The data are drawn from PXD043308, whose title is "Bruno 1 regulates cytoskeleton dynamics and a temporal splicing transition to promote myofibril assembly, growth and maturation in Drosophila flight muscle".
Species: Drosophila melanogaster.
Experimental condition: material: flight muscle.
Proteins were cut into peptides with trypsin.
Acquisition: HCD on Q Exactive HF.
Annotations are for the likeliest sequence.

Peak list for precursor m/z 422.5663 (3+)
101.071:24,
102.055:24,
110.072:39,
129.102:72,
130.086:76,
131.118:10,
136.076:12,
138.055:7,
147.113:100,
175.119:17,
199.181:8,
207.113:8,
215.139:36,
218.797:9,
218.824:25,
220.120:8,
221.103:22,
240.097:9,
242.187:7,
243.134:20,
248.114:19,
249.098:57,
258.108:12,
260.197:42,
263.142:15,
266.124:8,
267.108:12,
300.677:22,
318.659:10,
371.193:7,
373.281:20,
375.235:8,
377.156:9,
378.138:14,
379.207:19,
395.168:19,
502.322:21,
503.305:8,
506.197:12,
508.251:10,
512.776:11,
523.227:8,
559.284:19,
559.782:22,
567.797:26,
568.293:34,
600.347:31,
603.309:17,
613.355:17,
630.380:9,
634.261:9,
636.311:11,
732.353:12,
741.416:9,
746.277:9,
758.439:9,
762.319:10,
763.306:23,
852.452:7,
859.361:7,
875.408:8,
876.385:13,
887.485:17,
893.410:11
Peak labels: y1 147.113 | y1-NH3 130.086 | y1-H2O 129.102 | internal HE-H2O 249.098 | y2 260.197 | imm. H 110.072 | internal EL-CO 215.139 | y9-NH3^2+ 568.293 | y9-H2O^2+ 567.797 | imm. Q 101.071 | imm. E 102.055 | y4 502.322 | internal EL 243.134 | y3 373.281 | b3 379.207 | internal QHE 395.168 | y7 887.485 | y5-NH3 613.355 | b7-NH3 876.385 | internal EQ 258.108 | internal HE 267.108 | b7 893.410 | y8^2+ 512.776 | b5 636.311 | b4 508.251 | b5^2+ 318.659 | y6-NH3 741.416 | internal QHE-H2O 377.156 | internal EQ-H2O 240.097 | y6 758.439 | y5 630.380 | b7-H2O 875.408 | internal QHEQ 523.227 | internal QH 266.124 | y2-H2O 242.187 | internal QEL 371.193
Proposed peptide: LQHEQQELLK
Confidence in the match: 99%
Modifications: none
Precursor mass error: -0.4 ppm
Bonds covered: 8 of 9
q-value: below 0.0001
Protein: Protein Obscurin (Obsc, A8DYP0)
Position in protein: 446-455
Protein's organism: Drosophila melanogaster
Order taken from the database: L1-Q2